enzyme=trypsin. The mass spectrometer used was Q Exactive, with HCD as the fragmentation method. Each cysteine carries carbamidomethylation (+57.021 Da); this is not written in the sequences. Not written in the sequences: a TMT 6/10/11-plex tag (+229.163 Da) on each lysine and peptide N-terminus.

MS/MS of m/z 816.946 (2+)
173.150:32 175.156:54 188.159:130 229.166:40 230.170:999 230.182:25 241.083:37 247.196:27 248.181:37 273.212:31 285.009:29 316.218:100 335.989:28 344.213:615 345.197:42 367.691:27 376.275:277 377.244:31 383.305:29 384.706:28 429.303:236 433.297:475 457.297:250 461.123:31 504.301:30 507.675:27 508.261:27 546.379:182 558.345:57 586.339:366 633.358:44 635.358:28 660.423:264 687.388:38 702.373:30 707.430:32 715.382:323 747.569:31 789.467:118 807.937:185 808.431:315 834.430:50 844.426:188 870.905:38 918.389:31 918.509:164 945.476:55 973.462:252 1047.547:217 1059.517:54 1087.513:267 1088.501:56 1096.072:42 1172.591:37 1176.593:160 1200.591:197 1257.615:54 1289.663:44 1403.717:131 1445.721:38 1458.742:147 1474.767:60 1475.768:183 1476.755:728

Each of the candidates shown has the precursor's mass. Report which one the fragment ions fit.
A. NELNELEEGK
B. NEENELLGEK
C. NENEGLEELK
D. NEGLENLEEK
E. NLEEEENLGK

Candidate E, NLEEEENLGK.

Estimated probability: 0.99
Annotated peaks: cleaved tag (230.170); b1 (344.213); y2 (433.297); b3 (586.339); b4 (715.382); p-NH3++ (808.431); y1 (376.275); b7 (1087.513); y4 (660.423); b6 (973.462); b2 (457.297); a2 (429.303); y7 (1047.547); b8 (1200.591); b5 (844.426); p-H2O++ (807.937); y3 (546.379); y6 (918.509); y8 (1176.593); y5 (789.467); a1 (316.218); a3 (558.345); a6 (945.476); b9 (1257.615); a7 (1059.517); a4 (687.388)